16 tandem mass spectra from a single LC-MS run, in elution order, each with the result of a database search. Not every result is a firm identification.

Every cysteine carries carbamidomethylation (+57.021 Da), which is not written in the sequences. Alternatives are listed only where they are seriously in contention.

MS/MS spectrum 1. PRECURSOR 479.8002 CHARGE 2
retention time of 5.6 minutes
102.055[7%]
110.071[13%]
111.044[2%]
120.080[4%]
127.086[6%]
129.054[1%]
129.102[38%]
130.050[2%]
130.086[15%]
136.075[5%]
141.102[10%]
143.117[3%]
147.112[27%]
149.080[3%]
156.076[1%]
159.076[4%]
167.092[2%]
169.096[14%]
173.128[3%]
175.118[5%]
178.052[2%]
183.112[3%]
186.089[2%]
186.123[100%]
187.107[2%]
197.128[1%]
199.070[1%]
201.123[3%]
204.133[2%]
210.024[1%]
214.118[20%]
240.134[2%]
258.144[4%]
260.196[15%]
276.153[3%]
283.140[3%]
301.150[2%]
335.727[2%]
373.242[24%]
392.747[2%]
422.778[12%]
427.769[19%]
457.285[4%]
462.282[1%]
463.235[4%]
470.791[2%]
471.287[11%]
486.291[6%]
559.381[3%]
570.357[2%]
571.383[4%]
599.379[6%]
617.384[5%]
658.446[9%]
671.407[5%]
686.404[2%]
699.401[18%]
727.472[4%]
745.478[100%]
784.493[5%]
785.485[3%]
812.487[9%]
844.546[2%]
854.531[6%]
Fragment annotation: -
Top candidate: none found
Neutral mass: 957.586 Da

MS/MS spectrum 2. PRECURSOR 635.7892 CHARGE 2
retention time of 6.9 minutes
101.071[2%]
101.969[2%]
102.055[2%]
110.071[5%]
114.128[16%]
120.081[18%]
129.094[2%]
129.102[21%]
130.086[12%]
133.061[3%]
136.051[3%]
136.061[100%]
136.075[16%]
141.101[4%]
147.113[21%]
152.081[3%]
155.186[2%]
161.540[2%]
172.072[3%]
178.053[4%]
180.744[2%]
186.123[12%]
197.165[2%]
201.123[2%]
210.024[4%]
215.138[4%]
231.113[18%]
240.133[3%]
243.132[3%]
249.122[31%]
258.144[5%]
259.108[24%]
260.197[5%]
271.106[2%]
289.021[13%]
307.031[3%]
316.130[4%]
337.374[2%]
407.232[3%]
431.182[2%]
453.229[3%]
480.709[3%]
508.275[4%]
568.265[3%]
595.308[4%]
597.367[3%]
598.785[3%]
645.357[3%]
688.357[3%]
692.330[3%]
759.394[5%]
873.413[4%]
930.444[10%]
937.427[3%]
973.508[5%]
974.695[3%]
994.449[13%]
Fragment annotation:
147.113	y1 +K
260.197	y2 +L
407.232	y3 +M[Oxidation]
508.275	y4 +T
595.308	y5 +S
937.427	y9
994.449	y10 +G
129.102	y1-H2O
130.086	y1-NH3
692.330	y6-NH3
759.394	y7-CH4SO
259.108	b2-H2O
316.130	b3-H2O
102.055	a1
249.122	a2
172.072	int GGG
120.081	imm(F)
Top candidate: EFGGGNNSTM[Oxidation]LK 0.95
Theoretical neutral mass: 1269.5660 Da
Explained intensity: 39%
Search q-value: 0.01
From protein: HP domain-containing protein (vilD, Q54S11)
Neutral mass: 1269.564 Da

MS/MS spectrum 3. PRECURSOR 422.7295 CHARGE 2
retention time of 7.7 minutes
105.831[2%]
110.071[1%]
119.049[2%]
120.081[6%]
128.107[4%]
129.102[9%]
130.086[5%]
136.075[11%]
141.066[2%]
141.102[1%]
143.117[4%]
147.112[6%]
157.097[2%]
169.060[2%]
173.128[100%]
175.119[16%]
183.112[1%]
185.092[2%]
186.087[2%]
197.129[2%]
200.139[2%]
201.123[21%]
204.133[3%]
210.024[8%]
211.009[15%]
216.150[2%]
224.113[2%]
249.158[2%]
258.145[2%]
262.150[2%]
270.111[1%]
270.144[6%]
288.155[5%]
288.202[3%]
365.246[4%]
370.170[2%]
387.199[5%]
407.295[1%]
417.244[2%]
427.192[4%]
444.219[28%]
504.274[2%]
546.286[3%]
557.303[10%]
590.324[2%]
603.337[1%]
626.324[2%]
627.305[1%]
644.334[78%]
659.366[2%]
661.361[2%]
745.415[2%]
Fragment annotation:
175.119	y1 +R
387.199	y3 +PD
444.219	y4 +G
557.303	y5 +L
644.334	y6 +S
201.123	b2 +SI
288.155	b3 +S
370.170	y3-NH3
427.192	y4-NH3
626.324	y6-H2O
627.305	y6-NH3
183.112	b2-H2O
270.144	b3-H2O
173.128	a2
258.145	int SLG
Top candidate: SISLGPDR 0.90
Theoretical neutral mass: 843.4450 Da
Explained intensity: 70%
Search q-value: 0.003
From protein: Serine/threonine-protein kinase tor (tor, Q86C65)
Neutral mass: 843.444 Da

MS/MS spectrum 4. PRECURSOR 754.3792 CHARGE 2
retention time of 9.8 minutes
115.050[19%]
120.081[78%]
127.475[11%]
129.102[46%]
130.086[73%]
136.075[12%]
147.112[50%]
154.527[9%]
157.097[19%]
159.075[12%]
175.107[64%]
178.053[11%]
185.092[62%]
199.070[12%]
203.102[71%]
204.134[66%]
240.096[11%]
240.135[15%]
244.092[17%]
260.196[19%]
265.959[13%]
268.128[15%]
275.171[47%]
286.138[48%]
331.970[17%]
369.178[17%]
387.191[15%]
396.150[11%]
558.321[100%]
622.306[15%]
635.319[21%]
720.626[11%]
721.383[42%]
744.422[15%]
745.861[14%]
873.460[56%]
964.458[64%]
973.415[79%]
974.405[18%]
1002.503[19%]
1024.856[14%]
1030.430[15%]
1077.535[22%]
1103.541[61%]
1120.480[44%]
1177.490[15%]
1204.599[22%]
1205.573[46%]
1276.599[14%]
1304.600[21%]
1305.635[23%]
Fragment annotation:
147.112	y1 +K
260.196	y2 +L
744.422	y6
873.460	y7 +E
1002.503	y8 +E
1103.541	y9 +T
1204.599	y10 +T
1305.635	y11 +T
203.102	b2 +TT
129.102	y1-H2O
130.086	y1-NH3
185.092	b2-H2O
286.138	b3-H2O
387.191	b4-H2O
175.107	a2
745.861	prec-NH3^2+
Top candidate: TTTTTEEQENLLK 0.99
Theoretical neutral mass: 1506.7413 Da
Explained intensity: 41%
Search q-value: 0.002
From protein: Uncharacterized protein (DDB_G0272973, Q559C0)
Neutral mass: 1506.744 Da

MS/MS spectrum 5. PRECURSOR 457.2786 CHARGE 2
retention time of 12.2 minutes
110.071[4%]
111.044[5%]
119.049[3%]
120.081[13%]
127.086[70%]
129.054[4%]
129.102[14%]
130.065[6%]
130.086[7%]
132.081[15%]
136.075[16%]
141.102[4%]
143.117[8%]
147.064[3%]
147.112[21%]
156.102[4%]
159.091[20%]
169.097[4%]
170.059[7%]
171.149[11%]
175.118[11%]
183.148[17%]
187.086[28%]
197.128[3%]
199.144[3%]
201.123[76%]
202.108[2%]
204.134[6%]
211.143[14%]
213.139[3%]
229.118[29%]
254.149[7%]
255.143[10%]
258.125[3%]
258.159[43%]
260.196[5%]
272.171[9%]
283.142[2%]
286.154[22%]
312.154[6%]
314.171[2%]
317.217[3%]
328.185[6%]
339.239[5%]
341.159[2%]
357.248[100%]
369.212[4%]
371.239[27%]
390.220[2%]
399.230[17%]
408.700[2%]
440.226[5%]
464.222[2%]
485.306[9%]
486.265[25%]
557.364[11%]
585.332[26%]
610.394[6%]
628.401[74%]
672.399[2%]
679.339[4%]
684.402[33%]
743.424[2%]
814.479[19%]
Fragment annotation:
147.112	y1 +K
260.196	y2 +I
357.248	y3 +P
557.364	y5 +TV
628.401	y6 +A
814.479	y7 +W
286.154	b2 +VW
129.102	y1-H2O
130.086	y1-NH3
339.239	y3-H2O
610.394	y6-H2O
399.230	y7-NH3^2+
440.226	b4-H2O
258.159	a2
369.212	int ATVP
159.091	imm(W)
Top candidate: VWATVPIK 0.95
Theoretical neutral mass: 912.5433 Da
Explained intensity: 40%
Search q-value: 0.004
From protein: SH3 domain-containing protein (docA, Q54DS6)
Neutral mass: 912.543 Da

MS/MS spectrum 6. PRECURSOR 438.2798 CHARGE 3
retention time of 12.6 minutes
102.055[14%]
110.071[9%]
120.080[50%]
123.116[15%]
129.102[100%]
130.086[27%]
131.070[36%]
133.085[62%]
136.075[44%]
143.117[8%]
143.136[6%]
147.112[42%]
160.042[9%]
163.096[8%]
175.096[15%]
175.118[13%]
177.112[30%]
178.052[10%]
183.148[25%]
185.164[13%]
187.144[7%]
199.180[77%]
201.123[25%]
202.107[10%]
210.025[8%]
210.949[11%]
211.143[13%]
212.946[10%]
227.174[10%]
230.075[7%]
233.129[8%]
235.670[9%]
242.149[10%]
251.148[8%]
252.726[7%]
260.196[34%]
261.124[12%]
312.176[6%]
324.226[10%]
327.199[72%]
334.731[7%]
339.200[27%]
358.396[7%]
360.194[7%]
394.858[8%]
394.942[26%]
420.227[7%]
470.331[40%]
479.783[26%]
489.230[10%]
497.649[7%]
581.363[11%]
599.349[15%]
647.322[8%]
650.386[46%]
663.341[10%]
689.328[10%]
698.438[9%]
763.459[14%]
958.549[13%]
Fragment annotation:
147.112	y1 +K
260.196	y2 +L
187.144	y3^2+ +I
470.331	y4 +P
235.670	y4^2+
698.438	y6 +VE
958.549	y8 +PY
479.783	y8^2+
227.174	b2 +LI
129.102	y1-H2O
130.086	y1-NH3
581.363	y5-H2O
199.180	a2
324.226	int PIL
489.230	int PYVE
102.055	imm(E)
136.075	imm(Y)
Top candidate: LIKPYVEPILK 0.95
Theoretical neutral mass: 1311.8166 Da
Explained intensity: 41%
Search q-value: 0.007
From protein: Serine/threonine-protein kinase tor (tor, Q86C65)
Neutral mass: 1311.818 Da

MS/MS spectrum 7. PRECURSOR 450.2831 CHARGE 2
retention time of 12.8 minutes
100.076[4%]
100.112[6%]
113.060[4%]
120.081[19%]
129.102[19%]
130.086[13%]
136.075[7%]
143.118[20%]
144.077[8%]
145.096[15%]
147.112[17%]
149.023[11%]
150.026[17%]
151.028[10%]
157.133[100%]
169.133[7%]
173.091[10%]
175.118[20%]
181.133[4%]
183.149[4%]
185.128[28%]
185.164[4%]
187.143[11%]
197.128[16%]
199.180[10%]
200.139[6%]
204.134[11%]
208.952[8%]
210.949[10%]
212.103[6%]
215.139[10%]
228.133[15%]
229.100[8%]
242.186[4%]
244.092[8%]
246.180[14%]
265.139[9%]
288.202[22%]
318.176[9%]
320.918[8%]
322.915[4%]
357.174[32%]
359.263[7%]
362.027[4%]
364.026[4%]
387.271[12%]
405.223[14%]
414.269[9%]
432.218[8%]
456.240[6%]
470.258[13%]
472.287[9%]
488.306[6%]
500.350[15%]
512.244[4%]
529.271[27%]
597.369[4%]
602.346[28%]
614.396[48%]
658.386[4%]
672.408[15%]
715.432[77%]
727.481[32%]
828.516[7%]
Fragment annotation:
147.112	y1 +K
246.180	y2 +V
359.263	y3 +I
488.306	y4 +E
602.346	y5 +N
715.432	y6 +L
828.516	y7 +L
185.128	b2 +AL
129.102	y1-H2O
130.086	y1-NH3
157.133	a2
357.174	int LNE
456.240	int NEIV
470.258	int LLNE
Top candidate: ALLNEIVK 0.98
Theoretical neutral mass: 898.5488 Da
Explained intensity: 40%
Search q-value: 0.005
From protein: Ras GTPase activation domain-containing protein (DDB_G0274211, Q8SSU4)
Neutral mass: 898.552 Da

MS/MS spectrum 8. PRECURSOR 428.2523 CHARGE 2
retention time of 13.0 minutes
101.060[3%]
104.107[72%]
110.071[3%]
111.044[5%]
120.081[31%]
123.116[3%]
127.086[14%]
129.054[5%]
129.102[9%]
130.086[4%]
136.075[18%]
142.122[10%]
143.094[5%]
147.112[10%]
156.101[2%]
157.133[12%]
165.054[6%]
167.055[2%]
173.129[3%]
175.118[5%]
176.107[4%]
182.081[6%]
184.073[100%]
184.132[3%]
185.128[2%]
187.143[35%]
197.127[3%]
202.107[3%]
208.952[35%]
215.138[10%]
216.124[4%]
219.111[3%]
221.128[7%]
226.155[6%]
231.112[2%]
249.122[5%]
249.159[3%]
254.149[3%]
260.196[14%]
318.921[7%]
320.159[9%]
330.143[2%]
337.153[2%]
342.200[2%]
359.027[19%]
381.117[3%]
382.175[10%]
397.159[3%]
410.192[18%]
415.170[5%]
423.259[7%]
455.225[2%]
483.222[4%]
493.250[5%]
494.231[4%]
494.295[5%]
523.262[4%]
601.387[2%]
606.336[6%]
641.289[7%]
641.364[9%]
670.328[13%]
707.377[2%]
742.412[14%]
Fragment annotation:
147.112	y1 +K
260.196	y2 +I
423.259	y3 +Y
494.295	y4 +A
641.364	y5 +F
742.412	y6 +T
215.138	b2 +IT
129.102	y1-H2O
130.086	y1-NH3
197.127	b2-H2O
187.143	a2
320.159	int TFA
382.175	int FAY
483.222	int TFAY
120.081	imm(F)
136.075	imm(Y)
Top candidate: ITFAYIK 0.95
Theoretical neutral mass: 854.4902 Da
Explained intensity: 30%
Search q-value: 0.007
From protein: Serine/threonine-protein kinase tor (tor, Q86C65)
Neutral mass: 854.490 Da

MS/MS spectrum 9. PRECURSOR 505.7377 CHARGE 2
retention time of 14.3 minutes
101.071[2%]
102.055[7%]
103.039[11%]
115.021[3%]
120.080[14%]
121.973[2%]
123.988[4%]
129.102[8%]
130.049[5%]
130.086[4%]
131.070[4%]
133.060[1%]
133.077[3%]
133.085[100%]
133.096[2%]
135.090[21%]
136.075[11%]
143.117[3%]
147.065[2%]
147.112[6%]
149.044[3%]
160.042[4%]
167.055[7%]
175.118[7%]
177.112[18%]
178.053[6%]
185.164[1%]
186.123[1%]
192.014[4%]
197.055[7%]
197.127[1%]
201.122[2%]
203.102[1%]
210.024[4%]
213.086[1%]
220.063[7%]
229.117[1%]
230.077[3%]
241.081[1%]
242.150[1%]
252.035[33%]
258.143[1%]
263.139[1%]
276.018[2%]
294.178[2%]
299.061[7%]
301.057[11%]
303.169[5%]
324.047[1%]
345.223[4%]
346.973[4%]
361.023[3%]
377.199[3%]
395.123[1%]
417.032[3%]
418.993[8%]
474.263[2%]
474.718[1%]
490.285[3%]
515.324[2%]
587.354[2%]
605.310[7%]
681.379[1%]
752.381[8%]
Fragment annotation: -
Top candidate: unknown
Neutral mass: 1009.461 Da

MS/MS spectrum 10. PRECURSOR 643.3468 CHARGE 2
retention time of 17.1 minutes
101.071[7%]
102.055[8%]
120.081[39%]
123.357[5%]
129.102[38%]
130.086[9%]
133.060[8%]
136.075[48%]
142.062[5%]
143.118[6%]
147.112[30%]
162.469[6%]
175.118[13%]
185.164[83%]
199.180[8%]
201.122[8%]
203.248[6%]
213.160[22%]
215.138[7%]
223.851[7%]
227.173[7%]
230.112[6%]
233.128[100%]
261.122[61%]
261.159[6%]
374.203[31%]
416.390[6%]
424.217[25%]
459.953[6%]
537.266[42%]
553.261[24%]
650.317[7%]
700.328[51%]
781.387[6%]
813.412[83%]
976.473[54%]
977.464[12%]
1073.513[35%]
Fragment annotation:
147.112	y1 +K
424.217	y3 +NY
553.261	y4 +E
700.328	y5 +F
813.412	y6 +L
976.473	y7 +Y
537.266	y8^2+ +P
213.160	b2 +LV
129.102	y1-H2O
130.086	y1-NH3
185.164	a2
233.128	int PY-CO
261.122	int PY
261.159	int LF
374.203	int PYL
650.317	int PYLFE
102.055	imm(E)
120.081	imm(F)
136.075	imm(Y)
Top candidate: LVPYLFENYK 0.99
Theoretical neutral mass: 1284.6754 Da
Explained intensity: 82%
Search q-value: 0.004
From protein: Uncharacterized protein (DDB_G0280471, Q54VB5)
Neutral mass: 1284.679 Da

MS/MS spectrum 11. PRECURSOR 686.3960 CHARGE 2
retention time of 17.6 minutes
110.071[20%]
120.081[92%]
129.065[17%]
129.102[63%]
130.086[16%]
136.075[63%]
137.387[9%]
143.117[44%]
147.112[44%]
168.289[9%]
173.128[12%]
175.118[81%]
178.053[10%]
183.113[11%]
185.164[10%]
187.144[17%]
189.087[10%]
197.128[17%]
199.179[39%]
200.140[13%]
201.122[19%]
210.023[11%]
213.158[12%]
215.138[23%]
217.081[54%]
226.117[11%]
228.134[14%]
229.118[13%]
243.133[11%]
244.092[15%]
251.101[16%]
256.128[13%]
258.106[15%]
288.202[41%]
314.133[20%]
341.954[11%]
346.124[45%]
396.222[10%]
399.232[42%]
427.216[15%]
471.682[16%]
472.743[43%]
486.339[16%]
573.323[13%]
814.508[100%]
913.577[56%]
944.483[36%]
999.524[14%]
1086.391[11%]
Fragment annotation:
175.118	y1 +R
486.339	y4 +IVV
814.508	y7 +TNL
913.577	y8 +V
217.081	b2 +TD
346.124	b3 +E
999.524	b9
189.087	a2
Top candidate: TDELVTNLIVVR 0.95
Theoretical neutral mass: 1370.7769 Da
Explained intensity: 29%
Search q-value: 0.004
From protein: Phosphatidylinositol 3-kinase (pikF, Q55FX5)
Neutral mass: 1370.777 Da

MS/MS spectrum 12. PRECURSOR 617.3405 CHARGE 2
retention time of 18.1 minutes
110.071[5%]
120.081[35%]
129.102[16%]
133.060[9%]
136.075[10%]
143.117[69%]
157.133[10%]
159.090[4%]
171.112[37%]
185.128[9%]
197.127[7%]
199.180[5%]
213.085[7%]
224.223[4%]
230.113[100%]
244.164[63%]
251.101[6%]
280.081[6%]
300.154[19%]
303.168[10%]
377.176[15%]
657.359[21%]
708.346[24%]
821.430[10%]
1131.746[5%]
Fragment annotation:
244.164	y2 +PK
708.346	y6
821.430	y7 +L
171.112	b2 +GL
300.154	b3 +E
129.102	y1-H2O
143.117	a2
213.085	int DP
251.101	int SY
136.075	imm(Y)
Top candidate: GLELLSYVDPK 0.90
Theoretical neutral mass: 1232.6653 Da
Explained intensity: 52%
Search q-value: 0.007
From protein: Hybrid signal transduction histidine kinase L (dhkL, Q54RP6)
Neutral mass: 1232.666 Da

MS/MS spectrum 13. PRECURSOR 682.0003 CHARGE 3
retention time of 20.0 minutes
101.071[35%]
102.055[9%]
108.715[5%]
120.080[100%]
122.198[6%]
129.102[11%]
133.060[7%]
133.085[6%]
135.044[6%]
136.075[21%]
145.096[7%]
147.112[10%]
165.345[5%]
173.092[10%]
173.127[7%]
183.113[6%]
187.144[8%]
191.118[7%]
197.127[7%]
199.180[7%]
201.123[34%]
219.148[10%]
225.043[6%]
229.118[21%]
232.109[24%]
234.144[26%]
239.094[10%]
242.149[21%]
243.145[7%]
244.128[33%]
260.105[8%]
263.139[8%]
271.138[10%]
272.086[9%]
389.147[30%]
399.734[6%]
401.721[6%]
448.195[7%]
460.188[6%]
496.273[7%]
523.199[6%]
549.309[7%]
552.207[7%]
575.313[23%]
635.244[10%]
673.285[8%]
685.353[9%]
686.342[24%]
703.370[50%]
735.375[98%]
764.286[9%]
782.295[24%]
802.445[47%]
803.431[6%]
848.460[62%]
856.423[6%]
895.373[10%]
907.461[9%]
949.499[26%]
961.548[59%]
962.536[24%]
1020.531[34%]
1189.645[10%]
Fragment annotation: -
Top candidate: unidentified
Neutral mass: 2042.979 Da

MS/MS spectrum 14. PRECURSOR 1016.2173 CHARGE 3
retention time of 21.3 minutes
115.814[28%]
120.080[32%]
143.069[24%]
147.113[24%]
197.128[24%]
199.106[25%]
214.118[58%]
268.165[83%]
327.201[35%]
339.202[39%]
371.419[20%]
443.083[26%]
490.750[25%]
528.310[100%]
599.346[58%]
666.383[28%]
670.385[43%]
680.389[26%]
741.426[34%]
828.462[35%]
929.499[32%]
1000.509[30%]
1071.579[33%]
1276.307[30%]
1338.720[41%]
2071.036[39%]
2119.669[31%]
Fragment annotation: -
Top candidate: no reliable match
Neutral mass: 3045.630 Da

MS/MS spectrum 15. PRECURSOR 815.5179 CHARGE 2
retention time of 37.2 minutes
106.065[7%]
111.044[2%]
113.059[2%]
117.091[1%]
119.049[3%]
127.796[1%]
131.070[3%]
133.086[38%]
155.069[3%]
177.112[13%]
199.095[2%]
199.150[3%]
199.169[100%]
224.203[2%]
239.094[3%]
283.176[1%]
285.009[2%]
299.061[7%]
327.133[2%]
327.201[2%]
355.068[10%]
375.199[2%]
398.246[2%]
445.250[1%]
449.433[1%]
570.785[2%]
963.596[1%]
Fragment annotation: -
Top candidate: unidentified
Neutral mass: 1629.021 Da

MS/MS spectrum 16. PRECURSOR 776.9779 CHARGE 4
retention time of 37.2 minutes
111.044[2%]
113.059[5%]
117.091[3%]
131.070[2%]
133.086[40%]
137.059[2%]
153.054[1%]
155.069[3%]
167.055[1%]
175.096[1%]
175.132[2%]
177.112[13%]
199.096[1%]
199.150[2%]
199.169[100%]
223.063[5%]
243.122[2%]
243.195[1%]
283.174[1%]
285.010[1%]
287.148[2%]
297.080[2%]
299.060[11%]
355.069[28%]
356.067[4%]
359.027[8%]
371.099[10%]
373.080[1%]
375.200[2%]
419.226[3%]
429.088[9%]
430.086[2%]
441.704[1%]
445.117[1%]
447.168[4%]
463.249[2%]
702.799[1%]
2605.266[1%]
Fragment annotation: -
Top candidate: not identified
Neutral mass: 3103.882 Da

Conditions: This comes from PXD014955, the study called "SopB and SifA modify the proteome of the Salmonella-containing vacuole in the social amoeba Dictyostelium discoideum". Species listed for the study: Dictyostelium discoideum and Salmonella enterica subsp. enterica serovar Typhimurium str. 14028S. Protease: trypsin. Fragmentation: HCD; instrument: Q Exactive.